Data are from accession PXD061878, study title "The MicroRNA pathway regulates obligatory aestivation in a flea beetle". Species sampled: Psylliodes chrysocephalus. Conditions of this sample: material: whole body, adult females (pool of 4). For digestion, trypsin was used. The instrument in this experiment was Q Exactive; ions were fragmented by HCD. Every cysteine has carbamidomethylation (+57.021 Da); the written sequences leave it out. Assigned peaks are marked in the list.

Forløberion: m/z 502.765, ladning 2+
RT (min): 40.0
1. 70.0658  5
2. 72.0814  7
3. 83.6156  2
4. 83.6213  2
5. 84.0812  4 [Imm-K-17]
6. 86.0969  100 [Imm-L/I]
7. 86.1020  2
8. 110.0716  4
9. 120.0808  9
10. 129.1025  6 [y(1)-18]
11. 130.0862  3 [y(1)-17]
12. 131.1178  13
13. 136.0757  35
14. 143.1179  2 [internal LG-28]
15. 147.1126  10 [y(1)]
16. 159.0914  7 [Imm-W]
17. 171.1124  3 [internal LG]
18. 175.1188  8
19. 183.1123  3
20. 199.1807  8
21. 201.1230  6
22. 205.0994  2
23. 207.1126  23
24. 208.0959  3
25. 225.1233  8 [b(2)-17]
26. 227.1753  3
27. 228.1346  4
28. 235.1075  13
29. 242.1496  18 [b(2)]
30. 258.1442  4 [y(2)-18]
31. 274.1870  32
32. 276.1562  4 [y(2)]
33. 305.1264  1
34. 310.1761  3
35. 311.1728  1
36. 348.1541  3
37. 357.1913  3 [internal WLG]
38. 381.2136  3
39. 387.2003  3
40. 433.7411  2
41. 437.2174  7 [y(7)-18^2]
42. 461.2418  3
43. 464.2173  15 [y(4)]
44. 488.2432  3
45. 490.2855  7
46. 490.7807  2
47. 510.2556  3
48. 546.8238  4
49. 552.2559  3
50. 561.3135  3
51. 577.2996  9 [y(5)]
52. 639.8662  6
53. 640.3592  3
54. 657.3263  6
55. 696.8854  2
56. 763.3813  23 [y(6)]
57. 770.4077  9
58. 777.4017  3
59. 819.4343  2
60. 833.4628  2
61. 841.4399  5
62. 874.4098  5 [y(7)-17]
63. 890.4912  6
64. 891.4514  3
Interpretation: IQWLGMEK
Match confidence: 99%
Other possibilities: none
Molecular formula: C46H73N11O12S | Monoisotopic mass: 1003.5161 Da | Backbone bonds with an ion: 5 of 7 | Protein match: Prefoldin subunit 5 (PSYICH_LOCUS13999, A0A9P0D9X1) | Organism: Psylliodes chrysocephalus | Residues the ladder does not order: I1-Q2, G5-M6
Looks chimeric with: YALFEAYK, charge 2, m/z 502.76; its peaks: 235.1075 is b(2), 310.1761 is y(2), 381.2136 is y(3), 510.2556 is y(4), 657.3263 is y(5), 770.4077 is y(6), 841.4399 is y(7)